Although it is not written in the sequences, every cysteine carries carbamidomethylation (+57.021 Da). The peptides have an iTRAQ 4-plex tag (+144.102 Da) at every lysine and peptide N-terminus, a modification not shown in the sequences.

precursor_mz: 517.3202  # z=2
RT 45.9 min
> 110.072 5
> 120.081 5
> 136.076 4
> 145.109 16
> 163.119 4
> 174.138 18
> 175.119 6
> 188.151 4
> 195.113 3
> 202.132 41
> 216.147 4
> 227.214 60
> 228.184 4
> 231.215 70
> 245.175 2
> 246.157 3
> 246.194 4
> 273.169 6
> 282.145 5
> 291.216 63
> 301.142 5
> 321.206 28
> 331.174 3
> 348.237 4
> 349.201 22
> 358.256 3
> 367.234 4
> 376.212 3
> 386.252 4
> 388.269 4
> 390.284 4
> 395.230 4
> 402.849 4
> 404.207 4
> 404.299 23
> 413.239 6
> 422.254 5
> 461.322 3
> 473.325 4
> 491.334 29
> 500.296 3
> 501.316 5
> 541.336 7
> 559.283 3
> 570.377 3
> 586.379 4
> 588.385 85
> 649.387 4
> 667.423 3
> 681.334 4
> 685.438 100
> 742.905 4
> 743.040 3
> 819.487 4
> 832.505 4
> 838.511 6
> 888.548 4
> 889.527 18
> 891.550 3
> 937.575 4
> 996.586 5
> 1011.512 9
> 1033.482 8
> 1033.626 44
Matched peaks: 291.216 y1 +K, 404.299 y2 +L, 491.334 y3 +S, 588.385 y4 +P, 685.438 y5 +P, 832.505 y6 +F, 202.132 b1 +G, 349.201 b2 +F, 473.325 y3-H2O, 570.377 y4-H2O, 667.423 y5-H2O, 174.138 a1, 321.206 a2, 1033.626 prec, 195.113 internal PP, 282.145 internal PPS, 395.230 internal PPSL, 120.081 imm F, 145.109 whole tag
Top candidate: GFPPSLK - very strong
Modified residues: only the fixed ones | Elemental formula: C44[13C]6H80N10[15N]2O11 | Precursor mass error: +4.5 ppm | Intensity explained: 60% | Order not fixed by the main ion series: none

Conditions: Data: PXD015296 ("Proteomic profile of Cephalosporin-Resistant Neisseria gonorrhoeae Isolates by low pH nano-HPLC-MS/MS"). Source organism: Neisseria gonorrhoeae. Digestion of the proteins employed trypsin. Mass spectrometer used: Q Exactive.